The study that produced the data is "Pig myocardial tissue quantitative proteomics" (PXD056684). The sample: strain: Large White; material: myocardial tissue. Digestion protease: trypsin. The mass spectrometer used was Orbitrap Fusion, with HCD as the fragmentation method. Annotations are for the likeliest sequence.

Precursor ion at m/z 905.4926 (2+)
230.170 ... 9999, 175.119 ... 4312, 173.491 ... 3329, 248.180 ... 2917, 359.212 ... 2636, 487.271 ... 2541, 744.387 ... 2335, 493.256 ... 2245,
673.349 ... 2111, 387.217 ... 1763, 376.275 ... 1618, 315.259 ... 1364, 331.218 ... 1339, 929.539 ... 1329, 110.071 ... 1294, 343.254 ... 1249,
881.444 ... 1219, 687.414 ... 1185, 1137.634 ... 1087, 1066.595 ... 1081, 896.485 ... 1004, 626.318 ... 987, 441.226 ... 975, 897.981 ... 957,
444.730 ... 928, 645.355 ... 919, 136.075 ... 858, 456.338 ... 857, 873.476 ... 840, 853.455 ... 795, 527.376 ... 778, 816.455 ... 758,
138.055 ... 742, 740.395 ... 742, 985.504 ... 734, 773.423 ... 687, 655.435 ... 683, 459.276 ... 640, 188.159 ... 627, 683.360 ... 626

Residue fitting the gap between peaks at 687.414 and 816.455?
Taking the difference yields 129.041, in agreement with glutamate (E), residue mass 129.043.

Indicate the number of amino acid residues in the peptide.
A total of 13 residues.

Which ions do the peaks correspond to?
- y1 +R, 175.12
- y6, 687.41
- y7 +E, 816.46
- y8 +L, 929.54
- y9 +H, 1066.60
- y10 +A, 1137.63
- b1 +(+229.16)-E, 359.21
- b2 +Q, 487.27
- b3 +W, 673.35
- b4 +A, 744.39
- b5 +H, 881.44
- b8^2+ +LEQ, 626.32
- a1, 331.22
- a2, 459.28
- a3, 645.36
- a5, 853.46
- precursor-H2O^2+, 896.49
- imm H, 110.07
- intact tag, 230.17

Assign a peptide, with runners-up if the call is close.
(+229.16)-EQWAHLEQLSAIR, 99%

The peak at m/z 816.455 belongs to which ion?
Peak at m/z 816.455, assigned y7: the last 7 residues (EQLSAIR), charge 1+.